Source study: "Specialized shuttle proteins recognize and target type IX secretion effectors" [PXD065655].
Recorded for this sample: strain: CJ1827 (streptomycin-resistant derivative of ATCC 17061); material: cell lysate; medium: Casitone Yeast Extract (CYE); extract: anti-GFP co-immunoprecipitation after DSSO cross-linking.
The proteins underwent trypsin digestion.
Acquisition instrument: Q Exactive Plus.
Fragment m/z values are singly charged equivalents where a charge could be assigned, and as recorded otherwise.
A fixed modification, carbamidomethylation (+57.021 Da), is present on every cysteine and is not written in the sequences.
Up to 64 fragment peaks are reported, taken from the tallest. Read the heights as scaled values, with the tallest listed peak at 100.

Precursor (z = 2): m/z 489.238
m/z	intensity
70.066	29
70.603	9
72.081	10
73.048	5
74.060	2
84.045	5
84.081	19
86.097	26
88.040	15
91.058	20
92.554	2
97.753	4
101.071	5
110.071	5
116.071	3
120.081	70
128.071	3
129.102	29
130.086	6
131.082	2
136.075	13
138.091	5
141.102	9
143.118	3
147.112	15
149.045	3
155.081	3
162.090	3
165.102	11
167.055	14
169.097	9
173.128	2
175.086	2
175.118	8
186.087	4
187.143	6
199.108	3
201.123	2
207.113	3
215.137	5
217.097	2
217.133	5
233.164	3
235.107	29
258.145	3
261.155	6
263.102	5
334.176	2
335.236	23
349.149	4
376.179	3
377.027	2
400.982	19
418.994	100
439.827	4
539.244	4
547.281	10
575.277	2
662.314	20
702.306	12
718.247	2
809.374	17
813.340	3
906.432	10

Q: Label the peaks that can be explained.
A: 120.081 imm(F), 70.066 imm(P), 662.314 y6, 809.374 y7, 88.040 imm(D), 72.081 imm(V), 906.432 y8, 547.281 y5, 141.102 a2, 169.097 b2, 175.118 y1, 258.145 int GTV, 74.060 imm(T)

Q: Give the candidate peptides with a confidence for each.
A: APFDGTVDR
Posterior probability: 0.99

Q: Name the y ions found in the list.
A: y1, y5, y6, y7 and y8.

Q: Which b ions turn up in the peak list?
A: b2.

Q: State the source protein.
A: Membrane fusion protein, multidrug efflux system (SAMN05444388_104348, A0A1M5MXI1), residues 173 to 181.